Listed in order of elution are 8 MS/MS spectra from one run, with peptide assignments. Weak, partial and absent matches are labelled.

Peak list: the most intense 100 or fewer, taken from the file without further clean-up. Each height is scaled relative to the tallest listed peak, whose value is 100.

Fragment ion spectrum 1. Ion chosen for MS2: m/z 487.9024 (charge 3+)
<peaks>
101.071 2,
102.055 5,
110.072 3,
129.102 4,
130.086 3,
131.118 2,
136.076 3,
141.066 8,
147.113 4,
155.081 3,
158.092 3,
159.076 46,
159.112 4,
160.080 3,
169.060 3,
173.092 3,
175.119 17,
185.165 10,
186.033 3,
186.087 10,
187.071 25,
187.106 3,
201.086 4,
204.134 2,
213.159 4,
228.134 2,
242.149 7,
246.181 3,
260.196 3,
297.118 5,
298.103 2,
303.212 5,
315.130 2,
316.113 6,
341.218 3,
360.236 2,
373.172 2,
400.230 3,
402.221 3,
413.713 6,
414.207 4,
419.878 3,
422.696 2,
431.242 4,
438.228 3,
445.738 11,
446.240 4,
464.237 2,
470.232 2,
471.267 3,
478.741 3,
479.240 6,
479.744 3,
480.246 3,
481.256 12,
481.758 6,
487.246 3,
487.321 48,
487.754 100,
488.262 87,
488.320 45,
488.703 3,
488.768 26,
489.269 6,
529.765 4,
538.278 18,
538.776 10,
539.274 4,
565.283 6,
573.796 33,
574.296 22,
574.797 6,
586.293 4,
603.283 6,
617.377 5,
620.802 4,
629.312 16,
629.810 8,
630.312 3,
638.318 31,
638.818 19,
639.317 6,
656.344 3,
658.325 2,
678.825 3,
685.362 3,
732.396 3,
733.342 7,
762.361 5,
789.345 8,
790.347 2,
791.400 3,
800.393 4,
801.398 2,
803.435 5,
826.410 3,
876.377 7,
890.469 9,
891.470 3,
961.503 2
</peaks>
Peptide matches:
1. DAEANASADKEK[Carbamidomethyl]R (0.50)
2. DAEANASADKE[Carbamidomethyl]KR (0.20)
3. anything else (0.30)
Fragment annotation (first sequence): y1 = 175.119; y2 = 360.236; y4 = 617.377; y5 = 732.396; y6 = 803.435; y6++ = 402.221; y7 = 890.469; y7++ = 445.738; y8 = 961.503; y8++ = 481.256; y9++ = 538.278; y10++ = 573.796; y11++ = 638.318; b2 = 187.071; b3 = 316.113; y1-NH3 = 158.092; y3-H2O = 471.267; y9-NH3++ = 529.765; y10-NH3++ = 565.283; y11-H2O++ = 629.312; b2-H2O = 169.060; b3-H2O = 298.103; a2 = 159.076; AE-CO internal = 173.092; AN internal = 186.087; AE internal = 201.086; EAN-H2O internal = 297.118; EAN internal = 315.130; DKE internal = 373.172; imm. E = 102.055; a2 13C = 160.080; y7++ 13C = 446.240; y8++ 13C = 481.758; y9++ 13C = 538.776; y9++ 13C2 = 539.274; y10++ 13C = 574.296; y10++ 13C2 = 574.797; y11-H2O++ 13C = 629.810; y11-H2O++ 13C2 = 630.312; y11++ 13C = 638.818; y11++ 13C2 = 639.317; y7 13C = 891.470

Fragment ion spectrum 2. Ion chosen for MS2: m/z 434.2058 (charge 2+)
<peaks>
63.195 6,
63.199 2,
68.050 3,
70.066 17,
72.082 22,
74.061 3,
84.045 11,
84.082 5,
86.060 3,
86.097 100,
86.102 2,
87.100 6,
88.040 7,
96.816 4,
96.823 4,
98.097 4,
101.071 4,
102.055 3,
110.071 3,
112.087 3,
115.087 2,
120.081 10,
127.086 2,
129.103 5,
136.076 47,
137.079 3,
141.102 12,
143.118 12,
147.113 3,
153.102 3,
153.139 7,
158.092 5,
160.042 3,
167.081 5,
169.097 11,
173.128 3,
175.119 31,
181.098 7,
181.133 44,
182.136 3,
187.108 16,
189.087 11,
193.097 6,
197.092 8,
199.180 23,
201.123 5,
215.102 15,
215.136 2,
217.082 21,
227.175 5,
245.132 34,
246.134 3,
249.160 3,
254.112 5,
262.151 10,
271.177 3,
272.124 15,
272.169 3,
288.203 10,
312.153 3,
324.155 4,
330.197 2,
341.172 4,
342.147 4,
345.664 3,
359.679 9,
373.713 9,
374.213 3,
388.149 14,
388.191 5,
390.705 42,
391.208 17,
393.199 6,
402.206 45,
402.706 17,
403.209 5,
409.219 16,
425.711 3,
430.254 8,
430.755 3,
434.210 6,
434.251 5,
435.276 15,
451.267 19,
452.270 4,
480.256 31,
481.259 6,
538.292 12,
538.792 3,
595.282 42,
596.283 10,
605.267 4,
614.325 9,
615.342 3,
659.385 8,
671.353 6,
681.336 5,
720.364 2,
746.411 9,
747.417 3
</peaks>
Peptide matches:
1. [Formyl]-MLDAFSR (0.85)
2. anything else (0.15)
Modified residues: formylation on the N-terminus | Precursor mass error: +1.6 ppm | Backbone bonds with an ion: 6 of 6 | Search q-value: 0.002
Fragment annotation: y1 = 175.119; y2 = 262.151; y3 = 409.219; y4 = 480.256; y5 = 595.282; b1 = 160.042; y1-NH3 = 158.092; y3-H2O = 391.208; a2 = 245.132; imm. L/I = 86.097; imm. D = 88.040; imm. R-NH3 = 112.087; imm. F = 120.081; imm. L/I 13C = 87.100; a2 13C = 246.134; y4 13C = 481.259; y5 13C = 596.283

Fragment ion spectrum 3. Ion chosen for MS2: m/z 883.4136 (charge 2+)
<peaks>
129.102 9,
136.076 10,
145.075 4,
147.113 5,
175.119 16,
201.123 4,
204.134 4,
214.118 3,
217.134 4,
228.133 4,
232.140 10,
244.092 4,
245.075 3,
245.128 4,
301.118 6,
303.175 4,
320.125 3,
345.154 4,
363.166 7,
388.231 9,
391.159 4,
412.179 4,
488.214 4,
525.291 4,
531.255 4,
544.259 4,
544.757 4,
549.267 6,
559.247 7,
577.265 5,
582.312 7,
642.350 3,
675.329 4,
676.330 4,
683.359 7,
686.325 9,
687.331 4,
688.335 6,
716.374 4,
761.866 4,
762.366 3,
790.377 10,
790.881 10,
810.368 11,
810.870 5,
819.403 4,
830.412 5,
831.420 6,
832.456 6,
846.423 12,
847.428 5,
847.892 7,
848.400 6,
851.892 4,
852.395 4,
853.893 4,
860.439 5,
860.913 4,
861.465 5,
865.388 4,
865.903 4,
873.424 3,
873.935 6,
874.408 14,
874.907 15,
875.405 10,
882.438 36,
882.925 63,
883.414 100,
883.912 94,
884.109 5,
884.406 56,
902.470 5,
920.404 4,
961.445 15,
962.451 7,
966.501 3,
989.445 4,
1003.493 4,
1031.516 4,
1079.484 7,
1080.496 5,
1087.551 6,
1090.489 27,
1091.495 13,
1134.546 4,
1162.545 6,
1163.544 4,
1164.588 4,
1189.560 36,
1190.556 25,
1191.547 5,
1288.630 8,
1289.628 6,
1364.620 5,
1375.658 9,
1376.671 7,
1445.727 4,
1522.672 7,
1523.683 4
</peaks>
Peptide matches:
1. AN[Deamidated]GFSVVEDYTGHGVGR (0.99)
Modified residues: deamidation on N2 | Precursor mass error: +3.4 ppm | Backbone bonds with an ion: 15 of 16 | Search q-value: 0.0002
Fragment annotation: y1 = 175.119; y2 = 232.140; y4 = 388.231; y5 = 525.291; y6 = 582.312; y7 = 683.359; y8 = 846.423; y9 = 961.445; y10 = 1090.489; y11 = 1189.560; y12 = 1288.630; y13 = 1375.658; y13++ = 688.335; y14++ = 761.866; y15++ = 790.377; y16++ = 847.892; b3 = 244.092; b4 = 391.159; b6 = 577.265; b7 = 676.330; b9 = 920.404; b6-H2O = 559.247; a4 = 363.166; a6 = 549.267; precursor-H2O++ = 874.408; precursor++ = 883.414; GVG internal = 214.118; ED internal = 245.075; N[Deamidated]GF internal = 320.125; imm. Y = 136.076; y14++ 13C = 762.366; y15++ 13C = 790.881; y8 13C = 847.428; y16++ 13C = 848.400; precursor-H2O++ 13C = 874.907; precursor-H2O++ 13C2 = 875.405; precursor++ 13C = 883.912; precursor++ 13C2 = 884.406; y9 13C = 962.451; y10 13C = 1091.495; y11 13C = 1190.556; y12 13C = 1289.628; y13 13C = 1376.671

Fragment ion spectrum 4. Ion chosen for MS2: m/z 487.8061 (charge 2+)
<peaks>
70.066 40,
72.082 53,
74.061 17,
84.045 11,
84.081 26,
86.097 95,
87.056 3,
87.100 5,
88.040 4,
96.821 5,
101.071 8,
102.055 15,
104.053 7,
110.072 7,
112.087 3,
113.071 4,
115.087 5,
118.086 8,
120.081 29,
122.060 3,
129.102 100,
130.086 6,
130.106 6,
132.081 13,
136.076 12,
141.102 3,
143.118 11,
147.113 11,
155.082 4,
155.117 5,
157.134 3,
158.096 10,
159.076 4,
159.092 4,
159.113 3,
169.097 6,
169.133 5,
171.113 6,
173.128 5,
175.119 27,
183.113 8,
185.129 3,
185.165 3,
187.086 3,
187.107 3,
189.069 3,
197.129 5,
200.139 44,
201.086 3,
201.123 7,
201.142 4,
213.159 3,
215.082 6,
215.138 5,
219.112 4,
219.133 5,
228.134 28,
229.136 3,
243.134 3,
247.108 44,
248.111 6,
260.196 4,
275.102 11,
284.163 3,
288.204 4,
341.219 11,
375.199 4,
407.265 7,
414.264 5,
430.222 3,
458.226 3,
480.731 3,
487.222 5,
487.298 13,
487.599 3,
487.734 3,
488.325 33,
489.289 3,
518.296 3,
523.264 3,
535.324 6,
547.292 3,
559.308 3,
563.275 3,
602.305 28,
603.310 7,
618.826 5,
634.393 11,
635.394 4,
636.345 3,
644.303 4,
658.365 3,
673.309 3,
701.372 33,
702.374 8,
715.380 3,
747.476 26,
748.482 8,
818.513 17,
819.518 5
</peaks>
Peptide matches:
1. [Carbamidomethyl]-VAIVQFIK (0.85)
2. anything else (0.15)
Modified residues: carbamidomethylation on the N-terminus | Precursor mass error: +1.6 ppm | Backbone bonds with an ion: 7 of 7 | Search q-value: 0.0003
Fragment annotation: y1 = 147.113; y2 = 260.196; y3 = 407.265; y4 = 535.324; y5 = 634.393; y6 = 747.476; y7 = 818.513; b2 = 228.134; b3 = 341.219; y1-NH3 = 130.086; y4-NH3 = 518.296; a1 = 129.102; a2 = 200.139; AI-CO internal = 157.134; AI internal = 185.129; IV-CO internal = 185.165; IV internal = 213.159; imm. V = 72.082; imm. Q-NH3 = 84.045; imm. K-NH3 = 84.081; imm. L/I = 86.097; imm. Q = 101.071; imm. F = 120.081; imm. L/I 13C = 87.100; a1 13C = 130.106; a2 13C = 201.142; b2 13C = 229.136; y5 13C = 635.394; y6 13C = 748.482; y7 13C = 819.518

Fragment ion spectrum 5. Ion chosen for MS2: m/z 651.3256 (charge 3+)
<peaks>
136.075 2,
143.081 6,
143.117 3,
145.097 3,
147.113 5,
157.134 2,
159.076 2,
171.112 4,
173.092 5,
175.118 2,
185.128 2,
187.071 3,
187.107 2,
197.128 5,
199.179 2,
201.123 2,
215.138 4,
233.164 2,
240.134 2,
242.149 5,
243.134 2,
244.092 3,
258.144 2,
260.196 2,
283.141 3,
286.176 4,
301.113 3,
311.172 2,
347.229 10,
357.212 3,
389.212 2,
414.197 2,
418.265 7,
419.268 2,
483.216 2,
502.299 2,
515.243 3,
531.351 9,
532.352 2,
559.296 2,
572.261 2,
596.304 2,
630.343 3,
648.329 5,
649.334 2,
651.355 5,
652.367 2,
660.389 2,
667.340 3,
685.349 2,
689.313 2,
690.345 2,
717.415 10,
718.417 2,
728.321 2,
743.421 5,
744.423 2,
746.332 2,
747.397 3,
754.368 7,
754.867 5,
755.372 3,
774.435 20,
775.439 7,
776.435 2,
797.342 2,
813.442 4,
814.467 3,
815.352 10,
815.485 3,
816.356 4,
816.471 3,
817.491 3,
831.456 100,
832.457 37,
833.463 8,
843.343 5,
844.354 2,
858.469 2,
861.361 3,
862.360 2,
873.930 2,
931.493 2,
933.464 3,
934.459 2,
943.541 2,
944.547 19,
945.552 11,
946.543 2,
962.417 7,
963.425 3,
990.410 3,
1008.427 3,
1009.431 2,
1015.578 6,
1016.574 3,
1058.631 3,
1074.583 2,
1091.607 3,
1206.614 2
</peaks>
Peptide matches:
1. AAVSADSSGS[Formyl]FIGGGELASLK (0.85)
2. anything else (0.15)
Modified residues: formylation on S10 | Precursor mass error: +0.8 ppm | Backbone bonds with an ion: 16 of 20 | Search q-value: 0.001
Fragment annotation: y1 = 147.113; y2 = 260.196; y3 = 347.229; y4 = 418.265; y5 = 531.351; y6 = 660.389; y7 = 717.415; y8 = 774.435; y9 = 831.456; y10 = 944.547; y11 = 1091.607; b2 = 143.081; b3 = 242.149; b6 = 515.243; b8 = 689.313; b9 = 746.332; b10 = 861.361; b11 = 1008.427; y4-NH3++ = 201.123; y9-H2O = 813.442; y11-NH3 = 1074.583; y14-NH3++ = 667.340; b4-H2O = 311.172; b9-H2O = 728.321; b10-H2O = 843.343; b11-H2O = 990.410; AV-CO internal = 143.117; LA-CO internal = 157.134; SA internal = 159.076; AV internal = 171.112; LA internal = 185.128; AD internal = 187.071; VS internal = 187.107; EL-CO internal = 215.138; AVS-H2O internal = 240.134; EL internal = 243.134; GGE internal = 244.092; AVS internal = 258.144; GGGE internal = 301.113; y4 13C = 419.268; y5 13C = 532.352; y7 13C = 718.417; y8 13C = 775.439; y8 13C2 = 776.435; y9 13C = 832.457; y9 13C2 = 833.463; b10-H2O 13C = 844.354; b10 13C = 862.360; y10 13C = 945.552; b11 13C = 1009.431

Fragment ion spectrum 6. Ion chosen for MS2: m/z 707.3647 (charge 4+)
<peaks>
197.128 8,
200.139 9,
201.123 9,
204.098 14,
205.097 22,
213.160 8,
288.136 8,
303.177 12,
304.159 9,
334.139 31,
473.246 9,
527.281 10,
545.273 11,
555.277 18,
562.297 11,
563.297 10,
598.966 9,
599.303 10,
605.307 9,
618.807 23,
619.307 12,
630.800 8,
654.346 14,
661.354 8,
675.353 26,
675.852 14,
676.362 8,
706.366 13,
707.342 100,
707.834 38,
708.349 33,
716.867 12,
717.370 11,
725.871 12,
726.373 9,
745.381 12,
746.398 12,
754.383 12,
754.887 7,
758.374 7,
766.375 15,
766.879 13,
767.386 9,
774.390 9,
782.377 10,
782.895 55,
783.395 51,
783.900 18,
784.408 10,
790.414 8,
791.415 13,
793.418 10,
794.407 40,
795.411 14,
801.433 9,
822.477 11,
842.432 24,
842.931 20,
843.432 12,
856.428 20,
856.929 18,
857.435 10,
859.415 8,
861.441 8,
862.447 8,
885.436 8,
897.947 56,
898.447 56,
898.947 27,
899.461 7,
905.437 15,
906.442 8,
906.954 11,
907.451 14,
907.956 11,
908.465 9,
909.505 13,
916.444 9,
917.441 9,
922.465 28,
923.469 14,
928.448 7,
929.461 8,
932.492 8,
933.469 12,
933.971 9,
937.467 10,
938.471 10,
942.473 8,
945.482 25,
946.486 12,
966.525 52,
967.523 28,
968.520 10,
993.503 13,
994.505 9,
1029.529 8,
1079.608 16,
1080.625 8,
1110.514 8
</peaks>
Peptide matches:
1. SPVDGVVFDLKPTATGFTAQSTQTVMK as its M+1 isotope (0.90)
Modified residues: none | Backbone bonds with an ion: 7 of 26 | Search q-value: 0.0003
Fragment annotation: y7 = 794.407; y8 = 922.465; y9 = 993.503; b6 = 555.277; b7 = 654.346; b9 = 916.444; b10 = 1029.529; y8-NH3 = 905.437; a6 = 527.281; y7 13C = 795.411; y8-NH3 13C = 906.442; b9 13C = 917.441; y8 13C = 923.469; y9 13C = 994.505

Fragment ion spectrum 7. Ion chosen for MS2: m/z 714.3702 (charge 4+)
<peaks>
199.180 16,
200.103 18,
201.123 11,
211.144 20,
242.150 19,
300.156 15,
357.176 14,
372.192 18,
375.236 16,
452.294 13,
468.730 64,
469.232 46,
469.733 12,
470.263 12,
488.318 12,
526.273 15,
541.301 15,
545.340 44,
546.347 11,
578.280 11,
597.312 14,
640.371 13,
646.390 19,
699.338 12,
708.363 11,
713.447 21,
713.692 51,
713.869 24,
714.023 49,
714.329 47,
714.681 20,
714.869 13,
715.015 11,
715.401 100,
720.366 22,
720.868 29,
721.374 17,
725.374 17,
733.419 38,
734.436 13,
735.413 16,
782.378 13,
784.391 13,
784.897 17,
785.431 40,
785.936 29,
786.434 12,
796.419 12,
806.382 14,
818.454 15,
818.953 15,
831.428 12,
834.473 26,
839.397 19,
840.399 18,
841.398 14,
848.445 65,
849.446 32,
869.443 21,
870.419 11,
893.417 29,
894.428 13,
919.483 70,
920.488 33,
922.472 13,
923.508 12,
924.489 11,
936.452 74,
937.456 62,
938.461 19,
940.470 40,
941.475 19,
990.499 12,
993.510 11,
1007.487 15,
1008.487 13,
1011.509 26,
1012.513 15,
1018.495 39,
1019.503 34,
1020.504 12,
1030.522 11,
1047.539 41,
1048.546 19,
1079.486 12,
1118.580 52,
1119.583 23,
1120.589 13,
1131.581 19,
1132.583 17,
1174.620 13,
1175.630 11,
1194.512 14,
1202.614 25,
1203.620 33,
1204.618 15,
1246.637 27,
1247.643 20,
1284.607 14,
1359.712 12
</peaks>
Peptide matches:
1. GLGELAVDGGAAASDPLLQAQADSTGLTVR as its M+1 isotope (0.99)
Modified residues: none | Backbone bonds with an ion: 19 of 29 | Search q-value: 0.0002
Fragment annotation: y3 = 375.236; y4 = 488.318; y5 = 545.340; y6 = 646.390; y7 = 733.419; y8 = 848.445; y9 = 919.483; y10 = 1047.539; y11 = 1118.580; y12 = 1246.637; y13 = 1359.712; y15++ = 785.431; b4 = 357.176; b5 = 470.263; b6 = 541.301; b7 = 640.371; b10 = 869.443; b11 = 940.470; b12 = 1011.509; b15 = 1284.607; y8-NH3 = 831.428; y10-NH3 = 1030.522; GAA internal = 200.103; LGE internal = 300.156; y5 13C = 546.347; y15++ 13C = 785.936; y15++ 13C2 = 786.434; y8 13C = 849.446; y9 13C = 920.488; b11 13C = 941.475; b12 13C = 1012.513; y10 13C = 1048.546; y11 13C = 1119.583; y11 13C2 = 1120.589; y12 13C = 1247.643

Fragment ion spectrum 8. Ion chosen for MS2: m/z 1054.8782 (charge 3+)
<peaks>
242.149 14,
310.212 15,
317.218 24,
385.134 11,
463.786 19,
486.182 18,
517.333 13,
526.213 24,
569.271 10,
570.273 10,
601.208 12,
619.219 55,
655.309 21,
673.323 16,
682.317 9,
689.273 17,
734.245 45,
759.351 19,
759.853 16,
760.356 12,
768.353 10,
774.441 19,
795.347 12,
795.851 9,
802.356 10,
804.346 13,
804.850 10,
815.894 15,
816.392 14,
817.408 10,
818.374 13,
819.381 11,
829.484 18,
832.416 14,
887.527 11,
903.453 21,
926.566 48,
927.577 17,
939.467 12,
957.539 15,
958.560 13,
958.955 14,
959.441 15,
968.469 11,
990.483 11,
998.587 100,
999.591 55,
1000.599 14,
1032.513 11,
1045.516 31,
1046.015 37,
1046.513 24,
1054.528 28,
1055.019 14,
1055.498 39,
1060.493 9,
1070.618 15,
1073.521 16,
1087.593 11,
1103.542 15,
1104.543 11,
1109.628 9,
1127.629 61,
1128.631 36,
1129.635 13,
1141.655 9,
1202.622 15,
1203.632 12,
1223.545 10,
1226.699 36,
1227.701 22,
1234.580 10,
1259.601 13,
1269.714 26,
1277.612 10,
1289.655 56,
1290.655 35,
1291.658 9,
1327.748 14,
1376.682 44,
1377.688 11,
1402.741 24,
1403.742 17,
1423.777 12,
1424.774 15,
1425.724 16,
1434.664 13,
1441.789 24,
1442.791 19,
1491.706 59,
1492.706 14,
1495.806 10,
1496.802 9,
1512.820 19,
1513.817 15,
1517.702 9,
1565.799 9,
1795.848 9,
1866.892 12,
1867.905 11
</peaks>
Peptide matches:
1. LTLPM[Oxidation]SGTGSAAMEATLANTVEPGDTVLVAVK as its M+2 isotope (0.85)
2. anything else (0.15)
Modified residues: oxidation on M5 | Backbone bonds with an ion: 12 of 31 | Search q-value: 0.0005
Fragment annotation: y3 = 317.218; y10 = 998.587; y11 = 1127.629; y12 = 1226.699; y13 = 1327.748; y14 = 1441.789; y15 = 1512.820; b8 = 817.408; b11 = 1032.513; b12 = 1103.542; b13 = 1234.580; b15 = 1434.664; y11-H2O = 1109.628; y14-H2O = 1423.777; y14-NH3 = 1424.774; y15-NH3 = 1495.806; b3-H2O = 310.212; b16-H2O = 1517.702; y10 13C = 999.591; y10 13C2 = 1000.599; b12 13C = 1104.543; y11 13C = 1128.631; y11 13C2 = 1129.635; y12 13C = 1227.701; y14 13C = 1442.791; y15-NH3 13C = 1496.802; y15 13C = 1513.817

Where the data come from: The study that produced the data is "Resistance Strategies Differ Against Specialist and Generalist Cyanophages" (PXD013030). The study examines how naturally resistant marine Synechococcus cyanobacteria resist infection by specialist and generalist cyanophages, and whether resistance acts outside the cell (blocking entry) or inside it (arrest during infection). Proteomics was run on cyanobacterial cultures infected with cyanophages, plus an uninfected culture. Experimental condition: organism: Synechococcus; treatment: uninfected. The enzyme used for digestion was trypsin. For these measurements the instrument was Q Exactive and fragmentation was done by HCD.